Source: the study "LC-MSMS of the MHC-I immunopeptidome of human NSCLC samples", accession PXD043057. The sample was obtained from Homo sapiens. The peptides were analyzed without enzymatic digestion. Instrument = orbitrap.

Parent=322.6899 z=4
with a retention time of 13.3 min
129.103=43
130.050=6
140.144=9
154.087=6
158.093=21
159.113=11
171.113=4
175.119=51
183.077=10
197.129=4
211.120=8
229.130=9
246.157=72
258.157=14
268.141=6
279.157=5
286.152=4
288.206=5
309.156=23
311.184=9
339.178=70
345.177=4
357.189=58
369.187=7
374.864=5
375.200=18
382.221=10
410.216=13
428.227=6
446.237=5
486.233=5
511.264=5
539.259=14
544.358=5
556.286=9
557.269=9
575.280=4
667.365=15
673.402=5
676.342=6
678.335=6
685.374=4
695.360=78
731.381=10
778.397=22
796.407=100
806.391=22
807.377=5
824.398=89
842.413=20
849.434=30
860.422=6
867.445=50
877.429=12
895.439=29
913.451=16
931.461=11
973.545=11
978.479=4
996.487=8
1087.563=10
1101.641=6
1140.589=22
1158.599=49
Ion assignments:
175.119	y1
288.206	y2
544.358	y4
673.402	y5
973.545	y8
1101.641	y9
158.093	y1-NH3
159.113	a2
Candidates: {"SVKGDKEQKLR": 0.90}
Formula: C54H98N18O18
Error: -0.1 ppm
Explained intensity: 9%
Protein's organism: Homo sapiens
Precursor neutral mass: 1286.730 Da
Apparently also in the isolation window: EARAEREAEAR, charge 4, m/z 322.67; its peaks: y2 246.157, b3 357.189, y3 375.200, b4 428.227, y4 446.237, b5 557.269, y5 575.280, y6 731.381, b7 842.413, y7 860.422, b8 913.451, y8 931.461, y9 1087.563, y10 1158.599